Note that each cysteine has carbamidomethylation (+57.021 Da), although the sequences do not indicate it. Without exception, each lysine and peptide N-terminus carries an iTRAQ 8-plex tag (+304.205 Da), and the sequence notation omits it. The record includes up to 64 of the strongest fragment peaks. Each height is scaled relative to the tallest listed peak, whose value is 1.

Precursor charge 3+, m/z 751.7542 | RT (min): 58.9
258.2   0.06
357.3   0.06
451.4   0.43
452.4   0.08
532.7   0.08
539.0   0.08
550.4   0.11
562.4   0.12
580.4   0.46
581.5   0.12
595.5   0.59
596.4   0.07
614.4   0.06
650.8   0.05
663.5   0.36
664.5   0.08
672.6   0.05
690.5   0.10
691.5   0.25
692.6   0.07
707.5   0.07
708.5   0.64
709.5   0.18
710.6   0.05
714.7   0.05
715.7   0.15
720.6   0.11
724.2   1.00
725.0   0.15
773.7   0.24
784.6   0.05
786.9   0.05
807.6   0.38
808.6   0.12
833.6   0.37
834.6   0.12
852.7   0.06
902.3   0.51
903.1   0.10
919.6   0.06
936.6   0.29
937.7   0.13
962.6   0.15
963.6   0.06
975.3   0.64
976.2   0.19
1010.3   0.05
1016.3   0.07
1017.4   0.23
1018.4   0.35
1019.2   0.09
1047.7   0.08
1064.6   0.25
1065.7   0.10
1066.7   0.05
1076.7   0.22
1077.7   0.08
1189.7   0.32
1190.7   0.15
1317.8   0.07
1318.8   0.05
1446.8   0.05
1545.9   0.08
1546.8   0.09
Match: SSAIGIENIQEVQEK
Assignment confidence: 99%
Mods: only the fixed ones; Molecular formula: C83[13C]14H165N25[15N]2O33; Precursor mass error: -2.9 ppm; Bonds covered: 12 of 14; Neutral mass: 2252.241 Da; Stretches of unproven order: S1-A3
Explained peaks: 451.4 y(1) | 452.4 y(1) isotope | 539.0 b(8)^2+ | 550.4 b(3) | 562.4 y(2)-H2O | 580.4 y(2) | 581.5 y(2) isotope | 595.5 b(9)^2+ | 663.5 b(4) | 664.5 b(4) isotope | 690.5 y(3)-H2O | 691.5 y(3)-NH3 | 692.6 y(3)-NH3 isotope | 708.5 y(3) | 709.5 y(3) isotope | 720.6 b(5) | 724.2 b(11)^2+ | 773.7 b(12)^2+ | 807.6 y(4) | 808.6 y(4) isotope | 833.6 b(6) | 834.6 b(6) isotope | 852.7 y(12)^2+ | 902.3 b(14)^2+ | 919.6 y(5)-NH3 | 936.6 y(5) | 937.7 y(5) isotope | 962.6 b(7) | 963.6 b(7) isotope | 1047.7 y(6)-NH3 | 1064.6 y(6) | 1065.7 y(6) isotope | 1076.7 b(8) | 1077.7 b(8) isotope | 1189.7 b(9) | 1190.7 b(9) isotope | 1317.8 b(10) | 1318.8 b(10) isotope | 1446.8 b(11) | 1545.9 b(12) | 1546.8 b(12) isotope

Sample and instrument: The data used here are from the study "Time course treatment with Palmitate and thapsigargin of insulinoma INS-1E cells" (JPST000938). The sample analysed here came from Rattus rattus. Experimental condition: material: INS-1E insulinoma cells; strain: INS-1E. The protein sample was treated with trypsin for digestion. The peptide ions were fragmented by CID; the mass spectrometer was LTQ Orbitrap Velos. Fragment m/z values are accurate only to about 0.5.